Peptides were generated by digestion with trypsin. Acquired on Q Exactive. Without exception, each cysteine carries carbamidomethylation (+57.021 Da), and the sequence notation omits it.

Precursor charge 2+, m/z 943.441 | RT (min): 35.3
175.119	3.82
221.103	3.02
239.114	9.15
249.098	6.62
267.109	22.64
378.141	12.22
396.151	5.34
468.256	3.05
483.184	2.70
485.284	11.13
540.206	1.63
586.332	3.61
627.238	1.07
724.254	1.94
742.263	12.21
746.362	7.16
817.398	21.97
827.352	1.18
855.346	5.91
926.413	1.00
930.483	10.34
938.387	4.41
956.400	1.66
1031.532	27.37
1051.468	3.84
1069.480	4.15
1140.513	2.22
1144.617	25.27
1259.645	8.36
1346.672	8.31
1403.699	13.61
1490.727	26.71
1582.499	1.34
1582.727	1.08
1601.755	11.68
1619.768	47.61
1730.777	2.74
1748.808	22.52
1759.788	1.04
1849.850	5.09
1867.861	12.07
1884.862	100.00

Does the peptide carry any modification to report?
None.

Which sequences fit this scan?
HEESGSDITIACTPVNR
Estimated probability: 0.99

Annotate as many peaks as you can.
175.119 is y1, 239.114 is a2, 249.098 is b2-H2O, 267.109 is b2, 378.141 is b3-H2O, 396.151 is b3, 468.256 is y4-NH3, 483.184 is b4, 485.284 is y4, 540.206 is b5, 586.332 is y5, 627.238 is b6, 724.254 is b7-H2O, 742.263 is b7, 746.362 is y6, 817.398 is y7, 827.352 is a8, 855.346 is b8, 930.483 is y8, 938.387 is b9-H2O, 956.400 is b9, 1031.532 is y9, 1051.468 is b10-H2O, 1069.480 is b10, 1140.513 is b11, 1144.617 is y10, 1259.645 is y11, 1346.672 is y12, 1403.699 is y13, 1490.727 is y14, 1601.755 is y15-H2O, 1619.768 is y15, 1748.808 is y16

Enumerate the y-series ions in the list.
y1, y4, y5, y6, y7, y8, y9, y10, y11, y12, y13, y14, y15 and y16.